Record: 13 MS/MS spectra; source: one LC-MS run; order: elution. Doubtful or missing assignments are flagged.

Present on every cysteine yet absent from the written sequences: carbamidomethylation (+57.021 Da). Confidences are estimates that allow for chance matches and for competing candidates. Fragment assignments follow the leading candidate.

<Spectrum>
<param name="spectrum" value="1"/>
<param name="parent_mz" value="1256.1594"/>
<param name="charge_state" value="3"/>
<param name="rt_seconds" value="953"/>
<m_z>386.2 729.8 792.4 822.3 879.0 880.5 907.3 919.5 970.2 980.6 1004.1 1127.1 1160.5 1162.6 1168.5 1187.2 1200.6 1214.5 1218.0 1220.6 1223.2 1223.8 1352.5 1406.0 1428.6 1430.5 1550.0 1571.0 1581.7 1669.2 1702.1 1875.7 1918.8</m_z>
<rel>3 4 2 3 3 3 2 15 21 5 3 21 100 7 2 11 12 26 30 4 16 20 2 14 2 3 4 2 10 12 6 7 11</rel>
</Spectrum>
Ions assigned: none made
Putative peptide: unassigned
Measured neutral mass: 3765.456 Da

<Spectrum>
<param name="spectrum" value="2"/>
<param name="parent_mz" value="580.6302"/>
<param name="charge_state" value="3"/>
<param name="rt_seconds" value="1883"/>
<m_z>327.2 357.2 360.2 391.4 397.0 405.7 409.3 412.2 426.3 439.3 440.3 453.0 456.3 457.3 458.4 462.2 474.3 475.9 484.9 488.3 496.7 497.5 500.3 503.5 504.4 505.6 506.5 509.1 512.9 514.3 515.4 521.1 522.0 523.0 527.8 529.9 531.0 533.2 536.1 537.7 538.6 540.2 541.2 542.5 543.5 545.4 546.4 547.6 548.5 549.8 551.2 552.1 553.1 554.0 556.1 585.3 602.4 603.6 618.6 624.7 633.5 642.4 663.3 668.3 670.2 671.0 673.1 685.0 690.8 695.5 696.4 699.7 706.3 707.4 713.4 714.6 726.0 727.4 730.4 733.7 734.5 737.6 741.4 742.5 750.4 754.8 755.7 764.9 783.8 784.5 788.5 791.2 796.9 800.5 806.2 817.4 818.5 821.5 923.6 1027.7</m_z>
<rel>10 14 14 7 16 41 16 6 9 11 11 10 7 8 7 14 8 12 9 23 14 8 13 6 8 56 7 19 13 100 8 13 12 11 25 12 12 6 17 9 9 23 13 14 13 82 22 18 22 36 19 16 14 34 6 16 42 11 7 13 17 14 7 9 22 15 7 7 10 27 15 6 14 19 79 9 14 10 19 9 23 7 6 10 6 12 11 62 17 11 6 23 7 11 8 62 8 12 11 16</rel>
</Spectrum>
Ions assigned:
y3	360.2
y4	488.3
y5	602.4
y6	730.4
y7	817.4
y7 2+	409.3
y9	1027.7
y9 2+	514.3
y11 2+	642.4
y13 2+	742.5
b4	457.3
b5	585.3
b6	713.4
b7 2+	405.7
b3-NH3	327.2
b4-H2O	439.3
b6 isotope	714.6
y7 isotope	818.5
Putative peptide: QQSLQQPLSQNQQGR (99%)
Calculated monoisotopic mass: 1738.8711 Da; Measured neutral mass: 1738.869 Da

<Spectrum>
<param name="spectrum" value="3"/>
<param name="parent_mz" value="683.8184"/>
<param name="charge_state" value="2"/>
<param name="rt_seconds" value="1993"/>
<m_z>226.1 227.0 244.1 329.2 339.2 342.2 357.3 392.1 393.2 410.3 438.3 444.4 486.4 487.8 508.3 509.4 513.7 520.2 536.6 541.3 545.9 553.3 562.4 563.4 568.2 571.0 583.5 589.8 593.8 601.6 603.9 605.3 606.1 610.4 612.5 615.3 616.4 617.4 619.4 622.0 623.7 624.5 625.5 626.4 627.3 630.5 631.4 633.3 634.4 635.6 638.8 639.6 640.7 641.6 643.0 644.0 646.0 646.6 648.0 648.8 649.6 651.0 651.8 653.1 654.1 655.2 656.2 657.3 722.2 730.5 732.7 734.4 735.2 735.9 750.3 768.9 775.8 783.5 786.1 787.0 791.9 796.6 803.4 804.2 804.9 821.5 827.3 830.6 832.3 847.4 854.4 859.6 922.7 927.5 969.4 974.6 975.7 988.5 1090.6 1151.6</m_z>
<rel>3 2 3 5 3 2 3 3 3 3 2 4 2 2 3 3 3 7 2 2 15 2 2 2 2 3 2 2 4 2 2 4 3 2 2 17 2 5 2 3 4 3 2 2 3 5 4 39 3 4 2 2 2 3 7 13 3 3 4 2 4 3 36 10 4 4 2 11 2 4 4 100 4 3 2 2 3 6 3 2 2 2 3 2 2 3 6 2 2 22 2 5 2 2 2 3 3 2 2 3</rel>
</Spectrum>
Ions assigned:
y4	508.3
y6	734.4
y7	847.4
y8	975.7
y9	1090.6
y9 2+	545.9
b3	392.1
b4	520.2
b5	633.3
b6	730.5
b7	859.6
b8	974.6
y5-H2O	619.4
b5-H2O	615.3
b5 isotope	634.4
y6 isotope	735.2
Putative peptide: FEDKLPEDM[Oxidation]AR (99%)
Calculated monoisotopic mass: 1365.6235 Da; Measured neutral mass: 1365.622 Da

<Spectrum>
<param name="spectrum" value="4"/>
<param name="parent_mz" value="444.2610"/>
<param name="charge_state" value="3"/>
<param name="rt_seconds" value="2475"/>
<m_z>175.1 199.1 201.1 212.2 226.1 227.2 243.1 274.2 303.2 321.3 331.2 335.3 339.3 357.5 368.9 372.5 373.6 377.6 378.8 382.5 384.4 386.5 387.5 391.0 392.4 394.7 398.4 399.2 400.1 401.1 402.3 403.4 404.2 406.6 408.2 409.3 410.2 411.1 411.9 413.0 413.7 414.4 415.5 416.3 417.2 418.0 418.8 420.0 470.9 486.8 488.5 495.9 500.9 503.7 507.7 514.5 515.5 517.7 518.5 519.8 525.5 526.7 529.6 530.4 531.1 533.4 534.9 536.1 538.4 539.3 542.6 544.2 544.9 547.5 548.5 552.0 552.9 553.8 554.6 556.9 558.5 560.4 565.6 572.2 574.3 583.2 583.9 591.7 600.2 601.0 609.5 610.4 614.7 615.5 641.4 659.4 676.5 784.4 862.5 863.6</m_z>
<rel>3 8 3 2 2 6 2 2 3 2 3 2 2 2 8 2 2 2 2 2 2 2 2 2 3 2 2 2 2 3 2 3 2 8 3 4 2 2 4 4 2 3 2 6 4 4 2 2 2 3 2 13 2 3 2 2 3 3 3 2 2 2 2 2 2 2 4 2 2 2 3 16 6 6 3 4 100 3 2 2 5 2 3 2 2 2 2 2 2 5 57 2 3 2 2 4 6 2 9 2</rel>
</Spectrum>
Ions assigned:
y1	175.1
y2	303.2
y3	416.3
y4	547.5
y5	676.5
y6	862.5
y7 2+	495.9
y8 2+	552.9
y8 3+	368.9
y9 2+	609.5
b2	227.2
y3-H2O	398.4
a2	199.1
y8-H2O 2+ or y8-NH3 2+	544.2
y6 isotope	863.6
Putative peptide: ILNKWEMLKR (98%)
Calculated monoisotopic mass: 1329.7591 Da; Measured neutral mass: 1329.761 Da

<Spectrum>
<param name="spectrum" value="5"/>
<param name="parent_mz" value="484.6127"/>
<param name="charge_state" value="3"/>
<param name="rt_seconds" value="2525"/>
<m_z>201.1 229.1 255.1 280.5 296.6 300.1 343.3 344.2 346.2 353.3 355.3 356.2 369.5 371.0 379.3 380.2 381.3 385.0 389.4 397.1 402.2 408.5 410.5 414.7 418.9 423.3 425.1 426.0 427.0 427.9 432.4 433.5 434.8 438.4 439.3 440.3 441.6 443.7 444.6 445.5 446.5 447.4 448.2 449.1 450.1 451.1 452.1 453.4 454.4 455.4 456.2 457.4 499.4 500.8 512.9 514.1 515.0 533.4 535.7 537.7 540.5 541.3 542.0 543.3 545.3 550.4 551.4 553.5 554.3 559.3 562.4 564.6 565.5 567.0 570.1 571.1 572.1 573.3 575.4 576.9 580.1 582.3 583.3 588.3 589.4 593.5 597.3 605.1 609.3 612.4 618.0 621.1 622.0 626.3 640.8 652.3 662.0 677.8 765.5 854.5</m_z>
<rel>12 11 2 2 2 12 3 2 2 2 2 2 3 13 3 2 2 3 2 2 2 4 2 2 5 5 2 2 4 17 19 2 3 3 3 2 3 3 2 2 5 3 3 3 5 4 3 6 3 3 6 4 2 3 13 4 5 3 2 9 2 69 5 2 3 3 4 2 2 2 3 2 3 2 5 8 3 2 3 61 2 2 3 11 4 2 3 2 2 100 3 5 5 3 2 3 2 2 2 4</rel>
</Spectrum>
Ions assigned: none made
Putative peptide: no reliable match
Measured neutral mass: 1450.816 Da

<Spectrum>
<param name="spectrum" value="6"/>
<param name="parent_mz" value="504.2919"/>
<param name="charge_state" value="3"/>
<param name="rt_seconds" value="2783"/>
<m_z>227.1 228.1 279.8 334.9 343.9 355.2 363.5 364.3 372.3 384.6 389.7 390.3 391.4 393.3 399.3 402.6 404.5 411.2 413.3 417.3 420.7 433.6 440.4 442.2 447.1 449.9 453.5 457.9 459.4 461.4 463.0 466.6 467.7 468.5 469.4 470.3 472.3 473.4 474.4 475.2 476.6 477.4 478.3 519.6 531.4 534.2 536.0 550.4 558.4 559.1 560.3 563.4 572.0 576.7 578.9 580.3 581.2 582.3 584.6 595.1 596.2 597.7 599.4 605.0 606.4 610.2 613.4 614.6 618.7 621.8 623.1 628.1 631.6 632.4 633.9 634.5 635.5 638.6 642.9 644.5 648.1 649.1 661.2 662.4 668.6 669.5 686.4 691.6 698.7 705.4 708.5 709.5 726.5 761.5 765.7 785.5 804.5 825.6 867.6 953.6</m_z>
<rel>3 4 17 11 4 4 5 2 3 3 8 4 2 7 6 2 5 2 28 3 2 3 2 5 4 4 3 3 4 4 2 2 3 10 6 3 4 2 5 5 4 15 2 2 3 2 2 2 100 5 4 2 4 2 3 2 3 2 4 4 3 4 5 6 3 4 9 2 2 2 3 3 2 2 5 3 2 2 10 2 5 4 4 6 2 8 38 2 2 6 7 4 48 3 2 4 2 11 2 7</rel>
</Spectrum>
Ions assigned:
y5	461.4
y6	558.4
y6 2+	279.8
y7	686.4
y8	785.5
y14 2+	642.9
b2	227.1
b4	442.2
b7	613.4
b8	726.5
b9	825.6
b9 2+	413.3
b10	953.6
b10 2+	477.4
y7-H2O 2+	334.9
b10-H2O 2+	468.5
Putative peptide: LLQSGGGLVQPGGSLK (99%)
Calculated monoisotopic mass: 1509.8515 Da; Measured neutral mass: 1509.854 Da

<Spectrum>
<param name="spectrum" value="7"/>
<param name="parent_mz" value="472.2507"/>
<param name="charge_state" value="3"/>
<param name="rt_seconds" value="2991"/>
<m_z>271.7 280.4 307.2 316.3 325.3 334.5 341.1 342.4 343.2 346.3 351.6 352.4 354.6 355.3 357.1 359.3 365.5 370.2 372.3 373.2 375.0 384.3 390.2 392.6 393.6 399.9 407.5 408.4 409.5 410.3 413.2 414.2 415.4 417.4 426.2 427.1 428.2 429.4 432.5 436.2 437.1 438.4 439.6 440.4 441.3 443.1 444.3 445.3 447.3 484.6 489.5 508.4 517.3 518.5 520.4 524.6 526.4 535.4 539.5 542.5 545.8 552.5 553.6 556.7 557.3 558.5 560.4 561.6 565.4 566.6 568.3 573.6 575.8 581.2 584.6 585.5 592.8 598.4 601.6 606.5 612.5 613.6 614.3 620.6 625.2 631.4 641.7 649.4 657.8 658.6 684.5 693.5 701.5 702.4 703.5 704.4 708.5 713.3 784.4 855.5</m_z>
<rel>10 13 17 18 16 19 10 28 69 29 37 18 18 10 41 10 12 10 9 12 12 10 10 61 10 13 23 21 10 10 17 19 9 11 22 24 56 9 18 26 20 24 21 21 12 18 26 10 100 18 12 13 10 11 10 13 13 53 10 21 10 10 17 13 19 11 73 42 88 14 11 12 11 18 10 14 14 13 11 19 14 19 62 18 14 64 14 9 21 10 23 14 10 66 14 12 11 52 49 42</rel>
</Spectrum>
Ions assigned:
y4	346.3
y5	447.3
y6	560.4
y7	631.4
y7 2+	316.3
y8	702.4
y8 2+	351.6
b5	614.3
b6	713.3
b7	784.4
b7 2+	392.6
b8	855.5
b8 2+	428.2
b10 2+	535.4
b12 2+	606.5
a3	343.2
y8 isotope	703.5
Putative peptide: [Gln->pyro-Glu]-QMKNEVAALTAAGK (99%)
Calculated monoisotopic mass: 1413.7286 Da; Measured neutral mass: 1413.730 Da

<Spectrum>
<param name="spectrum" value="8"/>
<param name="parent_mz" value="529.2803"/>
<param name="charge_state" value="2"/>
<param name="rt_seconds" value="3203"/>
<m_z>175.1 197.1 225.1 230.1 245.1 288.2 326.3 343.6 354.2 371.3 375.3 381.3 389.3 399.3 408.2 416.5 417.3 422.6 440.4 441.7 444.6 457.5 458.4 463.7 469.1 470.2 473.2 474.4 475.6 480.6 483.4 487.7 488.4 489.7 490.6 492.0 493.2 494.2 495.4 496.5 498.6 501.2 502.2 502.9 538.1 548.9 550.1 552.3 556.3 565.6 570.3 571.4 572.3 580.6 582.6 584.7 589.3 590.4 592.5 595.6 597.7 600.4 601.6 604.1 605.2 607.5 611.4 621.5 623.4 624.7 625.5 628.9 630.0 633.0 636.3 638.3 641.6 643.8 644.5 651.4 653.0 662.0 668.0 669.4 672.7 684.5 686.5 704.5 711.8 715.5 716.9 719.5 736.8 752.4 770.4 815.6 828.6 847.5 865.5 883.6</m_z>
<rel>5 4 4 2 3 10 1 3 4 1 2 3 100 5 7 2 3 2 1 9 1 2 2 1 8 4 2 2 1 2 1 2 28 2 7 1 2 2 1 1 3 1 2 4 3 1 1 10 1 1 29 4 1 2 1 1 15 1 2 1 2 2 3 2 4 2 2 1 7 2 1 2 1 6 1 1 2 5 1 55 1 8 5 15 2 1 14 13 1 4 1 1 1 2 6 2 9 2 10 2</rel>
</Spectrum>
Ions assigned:
y1	175.1
y2	288.2
y3	389.3
y4	488.4
y5	589.3
y6	704.5
y7 2+	417.3
b2	225.1
b3	354.2
b4	469.1
b5	570.3
b6	669.4
b7	770.4
y6-H2O	686.5
b5-H2O	552.3
b6-H2O	651.4
b7-H2O	752.4
b8-H2O	865.5
a2	197.1
y5 isotope	590.4
Putative peptide: [Gln->pyro-Glu]-QLEDTVTLR (99%)
Calculated monoisotopic mass: 1056.5451 Da; Measured neutral mass: 1056.546 Da

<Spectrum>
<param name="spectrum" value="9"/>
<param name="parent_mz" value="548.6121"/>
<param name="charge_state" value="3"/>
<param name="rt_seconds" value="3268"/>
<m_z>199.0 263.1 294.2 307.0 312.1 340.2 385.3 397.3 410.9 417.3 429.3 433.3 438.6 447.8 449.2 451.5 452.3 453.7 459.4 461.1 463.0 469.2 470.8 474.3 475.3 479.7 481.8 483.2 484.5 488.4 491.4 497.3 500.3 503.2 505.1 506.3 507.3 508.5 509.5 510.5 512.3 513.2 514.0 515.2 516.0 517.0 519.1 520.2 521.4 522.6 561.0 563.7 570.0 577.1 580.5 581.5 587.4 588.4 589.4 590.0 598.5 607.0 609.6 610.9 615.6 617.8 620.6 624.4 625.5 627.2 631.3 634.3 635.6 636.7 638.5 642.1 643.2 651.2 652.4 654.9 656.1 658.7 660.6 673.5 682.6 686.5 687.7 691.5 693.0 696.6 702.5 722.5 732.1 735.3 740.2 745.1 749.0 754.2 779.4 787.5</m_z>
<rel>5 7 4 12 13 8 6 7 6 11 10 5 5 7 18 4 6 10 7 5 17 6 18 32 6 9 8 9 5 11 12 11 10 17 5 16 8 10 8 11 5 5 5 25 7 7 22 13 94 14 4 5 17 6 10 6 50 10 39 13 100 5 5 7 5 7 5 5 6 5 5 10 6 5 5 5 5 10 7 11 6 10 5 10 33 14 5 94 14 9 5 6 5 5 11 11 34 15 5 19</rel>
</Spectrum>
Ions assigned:
y4	417.3
y5	474.3
y6	587.4
y7	686.5
y8	787.5
y9 2+	463.0
y11 2+	570.0
y12 2+	598.5
y13 2+	691.5
y14 2+	749.0
b2	263.1
b3	449.2
b7 2+	429.3
b8 2+	479.7
y5 isotope	475.3
y6 isotope	588.4
y7 isotope	687.7
Putative peptide: M[Oxidation]DWGTLHTVIGGVNK (99%)
Calculated monoisotopic mass: 1642.8137 Da; Measured neutral mass: 1642.814 Da

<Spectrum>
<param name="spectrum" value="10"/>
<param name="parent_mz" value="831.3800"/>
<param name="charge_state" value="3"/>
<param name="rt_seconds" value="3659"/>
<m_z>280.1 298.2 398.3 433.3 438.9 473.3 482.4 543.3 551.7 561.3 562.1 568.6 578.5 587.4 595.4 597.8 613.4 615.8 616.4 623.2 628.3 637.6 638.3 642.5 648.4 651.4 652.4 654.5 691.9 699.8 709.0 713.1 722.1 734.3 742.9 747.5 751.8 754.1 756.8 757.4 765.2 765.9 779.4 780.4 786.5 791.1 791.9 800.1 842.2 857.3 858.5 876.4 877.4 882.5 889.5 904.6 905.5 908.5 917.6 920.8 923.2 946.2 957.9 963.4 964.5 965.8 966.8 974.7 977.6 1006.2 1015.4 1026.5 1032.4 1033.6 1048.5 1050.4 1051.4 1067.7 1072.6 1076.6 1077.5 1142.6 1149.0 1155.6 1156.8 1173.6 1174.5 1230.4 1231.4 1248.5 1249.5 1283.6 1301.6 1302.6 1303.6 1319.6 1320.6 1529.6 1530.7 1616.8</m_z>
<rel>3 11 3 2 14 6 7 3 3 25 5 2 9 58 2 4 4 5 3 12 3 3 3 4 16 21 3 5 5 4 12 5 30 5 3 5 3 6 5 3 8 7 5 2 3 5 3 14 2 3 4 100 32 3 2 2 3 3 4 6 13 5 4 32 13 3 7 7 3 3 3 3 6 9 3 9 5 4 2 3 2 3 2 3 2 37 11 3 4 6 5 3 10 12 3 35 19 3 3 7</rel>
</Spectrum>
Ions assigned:
y5	561.3
y6	648.4
y7	779.4
y10	1076.6
y11 2+	587.4
y12 2+	623.2
y14 2+	722.1
y18 2+	917.6
b3	398.3
b9	1050.4
b11	1248.5
b12	1319.6
b13 2+	709.0
b17 2+	923.2
y5-H2O	543.3
y11-H2O 2+	578.5
b9-H2O	1032.4
b12-H2O	1301.6
b12-H2O 2+	651.4
y8 2+ or b7 2+	438.9
b14 2+ or y15 2+	765.2
b15-H2O 2+ or y16-H2O 2+	800.1
y8 or b7	876.4
b8 or y9	963.4
y11 or b22 2+	1173.6
y5 isotope	562.1
y7 isotope	780.4
b9 isotope	1051.4
y10 isotope	1077.5
b11 isotope	1249.5
b12 isotope	1320.6
Putative peptide: YAYFNGCSSPTAPLSPMSPPGYK (99%)
Calculated monoisotopic mass: 2491.1188 Da; Measured neutral mass: 2491.118 Da

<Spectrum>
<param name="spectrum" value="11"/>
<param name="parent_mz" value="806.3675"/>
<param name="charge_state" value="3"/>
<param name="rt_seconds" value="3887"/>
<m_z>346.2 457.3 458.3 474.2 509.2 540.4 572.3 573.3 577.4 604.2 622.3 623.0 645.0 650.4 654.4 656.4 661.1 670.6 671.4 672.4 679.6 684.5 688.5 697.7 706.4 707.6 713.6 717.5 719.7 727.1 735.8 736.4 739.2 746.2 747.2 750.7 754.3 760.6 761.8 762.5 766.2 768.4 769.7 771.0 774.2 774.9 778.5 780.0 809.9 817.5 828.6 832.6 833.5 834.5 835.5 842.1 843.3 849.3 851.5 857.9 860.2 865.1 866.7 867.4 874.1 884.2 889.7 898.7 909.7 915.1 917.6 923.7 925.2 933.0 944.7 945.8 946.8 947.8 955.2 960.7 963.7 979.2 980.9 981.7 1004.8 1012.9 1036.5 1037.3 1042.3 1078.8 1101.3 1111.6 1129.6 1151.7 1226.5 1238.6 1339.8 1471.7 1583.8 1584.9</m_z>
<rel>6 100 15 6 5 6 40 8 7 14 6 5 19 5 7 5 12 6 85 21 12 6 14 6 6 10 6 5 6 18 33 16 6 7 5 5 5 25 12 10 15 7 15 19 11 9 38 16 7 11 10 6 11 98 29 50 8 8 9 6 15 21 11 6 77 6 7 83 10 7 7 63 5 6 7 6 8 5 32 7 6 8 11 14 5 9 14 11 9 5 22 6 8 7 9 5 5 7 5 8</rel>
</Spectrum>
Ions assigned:
y4	457.3
y5	572.3
y6	671.4
y7	834.5
y10	1151.7
y11 2+	645.0
y12 2+	688.5
y14 2+	842.1
y15 2+	898.7
y16 2+	955.2
y17 2+	1036.5
y18 2+	1101.3
b3	346.2
b4	509.2
b5	622.3
b9	1129.6
b11 2+	707.6
b12 2+	735.8
b13	1583.8
b14 2+	874.1
b15 2+	923.7
b16 2+	980.9
y6-NH3	654.4
y12-H2O 2+	679.6
b5-H2O	604.2
b6-H2O	717.5
b12-H2O 2+	727.1
b14-H2O 2+	865.1
a7	867.4
y4 isotope	458.3
y5 isotope	573.3
y6 isotope	672.4
y7 isotope	835.5
Putative peptide: SEEYLLCFSHM[Oxidation]GLYVDPQGR (99%)
Calculated monoisotopic mass: 2416.0828 Da; Measured neutral mass: 2416.081 Da

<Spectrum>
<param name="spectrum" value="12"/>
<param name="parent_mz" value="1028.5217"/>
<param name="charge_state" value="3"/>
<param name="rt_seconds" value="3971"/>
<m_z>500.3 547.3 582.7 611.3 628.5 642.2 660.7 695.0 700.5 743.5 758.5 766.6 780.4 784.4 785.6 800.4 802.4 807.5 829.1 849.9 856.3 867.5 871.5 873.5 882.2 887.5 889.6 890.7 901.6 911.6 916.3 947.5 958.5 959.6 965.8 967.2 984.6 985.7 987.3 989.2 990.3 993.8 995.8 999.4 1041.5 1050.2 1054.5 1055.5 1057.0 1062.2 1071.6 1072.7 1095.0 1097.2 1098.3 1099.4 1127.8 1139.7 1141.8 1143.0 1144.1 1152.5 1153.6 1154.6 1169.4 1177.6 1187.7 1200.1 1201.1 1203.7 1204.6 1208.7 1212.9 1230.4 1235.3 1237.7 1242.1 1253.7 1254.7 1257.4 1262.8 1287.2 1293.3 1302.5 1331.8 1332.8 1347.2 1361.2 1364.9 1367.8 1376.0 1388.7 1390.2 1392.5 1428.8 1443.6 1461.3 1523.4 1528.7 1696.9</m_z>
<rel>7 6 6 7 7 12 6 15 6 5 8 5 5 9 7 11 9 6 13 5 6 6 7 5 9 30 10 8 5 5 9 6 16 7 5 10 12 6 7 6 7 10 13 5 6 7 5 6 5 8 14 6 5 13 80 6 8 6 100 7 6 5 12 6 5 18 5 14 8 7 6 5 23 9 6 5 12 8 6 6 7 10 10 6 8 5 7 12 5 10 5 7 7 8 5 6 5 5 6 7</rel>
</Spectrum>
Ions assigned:
y4	500.3
y5	628.5
y6	743.5
y7	800.4
y8	887.5
y9	958.5
y10	1071.6
y13	1388.7
y13 2+	695.0
y17 2+	916.3
y21 2+	1098.3
y22 2+	1141.8
y24 2+	1212.9
b6	547.3
b9	802.4
b10	889.6
b14	1253.7
b10-H2O	871.5
b9-H2O or b17 2+	784.4
y9 isotope	959.6
y10 isotope	1072.7
b14 isotope	1254.7
Putative peptide: TMATAALAASPAPVSNLQGPYLASGDQPLDR (99%)
Calculated monoisotopic mass: 3082.5393 Da; Measured neutral mass: 3082.543 Da

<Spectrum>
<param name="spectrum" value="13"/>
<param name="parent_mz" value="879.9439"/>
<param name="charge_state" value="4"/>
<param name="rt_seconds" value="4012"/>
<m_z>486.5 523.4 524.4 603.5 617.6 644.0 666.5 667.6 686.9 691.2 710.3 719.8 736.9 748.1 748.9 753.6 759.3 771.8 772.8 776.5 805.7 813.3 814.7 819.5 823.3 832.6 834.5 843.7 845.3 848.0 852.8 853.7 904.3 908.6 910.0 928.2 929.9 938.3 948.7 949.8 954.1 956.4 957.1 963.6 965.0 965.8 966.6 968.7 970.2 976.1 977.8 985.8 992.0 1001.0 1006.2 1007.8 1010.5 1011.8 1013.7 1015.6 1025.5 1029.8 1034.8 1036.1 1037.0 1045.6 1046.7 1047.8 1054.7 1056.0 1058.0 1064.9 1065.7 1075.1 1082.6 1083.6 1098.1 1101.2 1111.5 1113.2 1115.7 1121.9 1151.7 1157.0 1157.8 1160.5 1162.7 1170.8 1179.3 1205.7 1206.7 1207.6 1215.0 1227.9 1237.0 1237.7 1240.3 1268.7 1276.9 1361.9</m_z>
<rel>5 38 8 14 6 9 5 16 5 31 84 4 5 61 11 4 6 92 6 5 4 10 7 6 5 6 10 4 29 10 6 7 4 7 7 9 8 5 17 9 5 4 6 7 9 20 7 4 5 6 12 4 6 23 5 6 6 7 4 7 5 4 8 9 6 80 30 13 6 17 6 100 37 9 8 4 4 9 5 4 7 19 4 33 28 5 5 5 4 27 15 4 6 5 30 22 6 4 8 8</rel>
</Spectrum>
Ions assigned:
y4	486.5
y8	948.7
y9	1045.6
y9 2+	523.4
y10	1205.7
y10 2+	603.5
b9	666.5
b18 2+	845.3
b20 2+	929.9
b21 2+	965.0
b22 2+	1001.0
b23 2+	1036.1
b24 2+	1064.9
b26 2+	1157.0
b27 2+	1237.0
y7-NH3	834.5
y11 or b28-NH3 2+	1276.9
y8 isotope	949.8
y9 isotope	1046.7
y10 isotope	1206.7
Putative peptide: GASAAGPGPTPRPPPCAFPAAAAGLACPPDYSLVVR (90%)
Calculated monoisotopic mass: 3515.7442 Da; Measured neutral mass: 3515.746 Da

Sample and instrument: Species in the dataset: Mus musculus and Rattus norvegicus. Sample conditions: material: brain membrane fraction; treatment: affinity purification with anti-XKR6; method: Orbitrap Elite, CID top10. Digest: trypsin. Fragment tolerance: 0.5 m/z.